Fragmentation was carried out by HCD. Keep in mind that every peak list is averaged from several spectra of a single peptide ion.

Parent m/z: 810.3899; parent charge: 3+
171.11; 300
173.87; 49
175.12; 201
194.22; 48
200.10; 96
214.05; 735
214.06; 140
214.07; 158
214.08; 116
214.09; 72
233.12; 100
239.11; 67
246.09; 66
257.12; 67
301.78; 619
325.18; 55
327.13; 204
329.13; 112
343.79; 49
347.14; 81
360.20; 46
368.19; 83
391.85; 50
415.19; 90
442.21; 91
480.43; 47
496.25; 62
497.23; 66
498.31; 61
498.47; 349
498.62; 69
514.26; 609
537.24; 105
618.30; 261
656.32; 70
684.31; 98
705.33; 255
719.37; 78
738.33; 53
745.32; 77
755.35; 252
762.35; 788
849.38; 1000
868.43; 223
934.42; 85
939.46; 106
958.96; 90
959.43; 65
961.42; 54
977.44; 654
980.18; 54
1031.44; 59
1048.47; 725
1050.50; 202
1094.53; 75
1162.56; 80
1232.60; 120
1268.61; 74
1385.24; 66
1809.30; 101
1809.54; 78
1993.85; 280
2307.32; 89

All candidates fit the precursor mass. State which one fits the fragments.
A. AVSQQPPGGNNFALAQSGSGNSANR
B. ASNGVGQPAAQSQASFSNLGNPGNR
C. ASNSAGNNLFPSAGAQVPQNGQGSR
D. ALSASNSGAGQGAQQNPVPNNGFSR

Candidate A.

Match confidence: secure, 99%
Fragment matches: y9 849.38, y8 762.35, y11 1048.47, y10 977.44, b5 514.26, b2 171.11, y6 618.30, y7 705.33, b11 1050.50, y1 175.12, y13 1232.60, internal-PPGGNN 537.24, internal-AQ 200.10, b4-H2O 368.19, y8-NH3 745.32, b13 1268.61, internal-QQ 257.12, b5-NH3 497.23, y10-H2O 959.43, b5-H2O 496.25, y3 360.20